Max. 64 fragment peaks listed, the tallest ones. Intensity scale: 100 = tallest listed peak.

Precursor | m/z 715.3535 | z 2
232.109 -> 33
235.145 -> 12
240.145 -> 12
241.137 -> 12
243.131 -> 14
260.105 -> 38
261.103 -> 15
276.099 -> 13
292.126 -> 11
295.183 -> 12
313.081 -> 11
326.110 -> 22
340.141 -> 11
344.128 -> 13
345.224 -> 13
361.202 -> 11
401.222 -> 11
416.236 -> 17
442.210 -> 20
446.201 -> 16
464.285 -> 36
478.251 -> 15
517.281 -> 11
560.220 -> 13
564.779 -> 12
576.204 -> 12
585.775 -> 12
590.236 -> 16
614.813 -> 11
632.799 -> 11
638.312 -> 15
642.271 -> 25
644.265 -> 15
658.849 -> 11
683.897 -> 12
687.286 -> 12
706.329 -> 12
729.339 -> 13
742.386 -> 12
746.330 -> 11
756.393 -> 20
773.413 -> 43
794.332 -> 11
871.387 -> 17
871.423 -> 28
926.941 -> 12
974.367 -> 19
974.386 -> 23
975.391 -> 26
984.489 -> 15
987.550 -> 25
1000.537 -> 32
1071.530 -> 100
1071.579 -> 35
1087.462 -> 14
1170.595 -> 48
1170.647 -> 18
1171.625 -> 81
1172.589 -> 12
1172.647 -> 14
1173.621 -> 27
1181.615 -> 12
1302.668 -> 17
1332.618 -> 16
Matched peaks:
232.109  a2
260.105  b2
446.201  b4
464.285  y4
756.393  y6
871.423  y7
984.489  y8
1071.530  y9
1170.595  y10
Peptide: VC(cam)VSLDYELGFK (confident, 99%)
Modified residues: carbamidomethylation on C2
Elemental formula: C65H100N14O20S
Error: -2.4 ppm
Intensity explained: 26%
Bond coverage: 6 of 11
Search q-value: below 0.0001
Source protein: Macrophage-expressed gene 1 protein (Mpeg1, A1L314)
Location: 509-520
Neutral mass: 1428.692 Da
Stretches of unproven order: V1-C2, Y7-E8, L9-K12

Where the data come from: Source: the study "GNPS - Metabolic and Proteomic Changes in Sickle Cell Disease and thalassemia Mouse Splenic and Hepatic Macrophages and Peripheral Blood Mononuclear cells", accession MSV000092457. The origin of the sample is Mus musculus. The study asks how macrophage metabolism and proteome are reprogrammed in two mouse models of beta-globin disorders: Berkeley sickle cell mice (Berk-ss) and beta-thalassemia mice (Hbbth3/+). Both are compared with background C57BL6/J mice. Spleen macrophages, liver macrophages and peripheral blood mononuclear cells were profiled by metabolomics and proteomics. The sample: material: spleen macrophages; health: beta-thalassemia; genotype: Hbbth3/+ (heterozygous beta1/beta2 globin deletion). Protease for the digest: trypsin. Data acquired on timsTOF Pro 2.